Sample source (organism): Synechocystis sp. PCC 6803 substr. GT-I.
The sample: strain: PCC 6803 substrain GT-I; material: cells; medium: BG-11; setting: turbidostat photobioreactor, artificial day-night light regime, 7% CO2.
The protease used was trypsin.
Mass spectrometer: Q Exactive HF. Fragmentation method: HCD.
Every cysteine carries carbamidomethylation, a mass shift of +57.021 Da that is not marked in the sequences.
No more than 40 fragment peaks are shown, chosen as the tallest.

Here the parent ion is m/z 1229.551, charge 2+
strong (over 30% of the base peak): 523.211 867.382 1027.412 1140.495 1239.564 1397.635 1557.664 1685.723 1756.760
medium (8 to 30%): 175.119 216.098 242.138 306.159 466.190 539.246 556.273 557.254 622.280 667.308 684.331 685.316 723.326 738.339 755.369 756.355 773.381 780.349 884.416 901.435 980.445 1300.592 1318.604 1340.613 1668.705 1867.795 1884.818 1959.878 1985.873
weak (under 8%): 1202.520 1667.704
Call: LGSTNTQAQCGTVLCSGTVGCMR (confident, 99%)
PTMs: only the fixed ones; Monoisotopic mass: 2457.0869 Da; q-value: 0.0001; Protein's organism: Synechocystis sp.; Observed mass: 2457.087 Da; Residues whose order the peaks leave open: L1-N5
Peaks accounted for:
m/z 175.119: y1
m/z 216.098: int TN
m/z 306.159: y2
m/z 466.190: y3
m/z 523.211: y4
m/z 556.273: b6-H2O
m/z 557.254: b6-NH3
m/z 622.280: y5
m/z 684.331: b7-H2O
m/z 685.316: b7-NH3
m/z 723.326: y6
m/z 755.369: b8-H2O
m/z 756.355: b8-NH3
m/z 773.381: b8
m/z 780.349: y7
m/z 867.382: y8
m/z 884.416: b9-NH3
m/z 901.435: b9
m/z 1027.412: y9
m/z 1140.495: y10
m/z 1202.520: b12-NH3
m/z 1239.564: y11
m/z 1300.592: b13-H2O
m/z 1318.604: b13
m/z 1340.613: y12
m/z 1397.635: y13
m/z 1557.664: y14
m/z 1667.704: y15-H2O
m/z 1668.705: y15-NH3
m/z 1685.723: y15
m/z 1756.760: y16
m/z 1867.795: y17-NH3
m/z 1884.818: y17
m/z 1985.873: y18